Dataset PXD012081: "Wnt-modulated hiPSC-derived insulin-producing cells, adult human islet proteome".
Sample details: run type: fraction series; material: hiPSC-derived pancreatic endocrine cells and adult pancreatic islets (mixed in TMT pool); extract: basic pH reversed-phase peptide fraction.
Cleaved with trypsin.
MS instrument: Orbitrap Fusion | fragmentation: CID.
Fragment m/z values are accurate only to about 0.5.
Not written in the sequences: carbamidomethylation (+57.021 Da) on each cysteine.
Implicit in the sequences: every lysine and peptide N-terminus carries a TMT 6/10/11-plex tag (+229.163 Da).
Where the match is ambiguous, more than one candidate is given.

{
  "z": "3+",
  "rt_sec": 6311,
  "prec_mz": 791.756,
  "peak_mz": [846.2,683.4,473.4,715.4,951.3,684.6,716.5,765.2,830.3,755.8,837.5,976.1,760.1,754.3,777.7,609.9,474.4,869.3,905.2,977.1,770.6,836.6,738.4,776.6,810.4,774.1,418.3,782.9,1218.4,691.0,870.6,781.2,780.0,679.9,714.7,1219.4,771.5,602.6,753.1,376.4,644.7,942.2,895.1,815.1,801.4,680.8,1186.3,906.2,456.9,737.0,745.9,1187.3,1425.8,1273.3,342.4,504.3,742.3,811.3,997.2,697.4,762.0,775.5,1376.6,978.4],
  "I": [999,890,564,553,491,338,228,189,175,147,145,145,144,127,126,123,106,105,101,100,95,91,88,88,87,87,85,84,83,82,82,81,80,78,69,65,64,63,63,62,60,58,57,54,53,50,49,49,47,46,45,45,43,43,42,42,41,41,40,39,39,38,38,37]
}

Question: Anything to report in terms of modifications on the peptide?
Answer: Yep: oxidation on M8.

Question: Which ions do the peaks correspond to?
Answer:
b14++	846.2
y4	683.4
y2	473.4
b5	715.4
b16++	951.3
y4 iso1	684.6
b5 iso1	716.5
y13++	830.3
y5	754.3
b9++	609.9
y2 iso1	474.4
y6	869.3
b13++	810.4
b2	418.3
b9	1218.4
y12++	781.2
b11-H2O++	679.9
b9 iso1	1219.4
b12++	753.1
y1	376.4
b13-H2O++	801.4
y4++	342.4
b5-H2O	697.4
b11	1376.6

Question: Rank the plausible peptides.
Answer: STPSLPCM[Oxidation]VSAQDAPLPK
Assignment confidence: 0.99

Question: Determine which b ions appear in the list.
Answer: b2, b5, b9, b11, b12, b13, b14 and b16.

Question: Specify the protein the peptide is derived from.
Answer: A-kinase anchor protein 13 (AKAP13, Q12802), residues 1226 to 1243.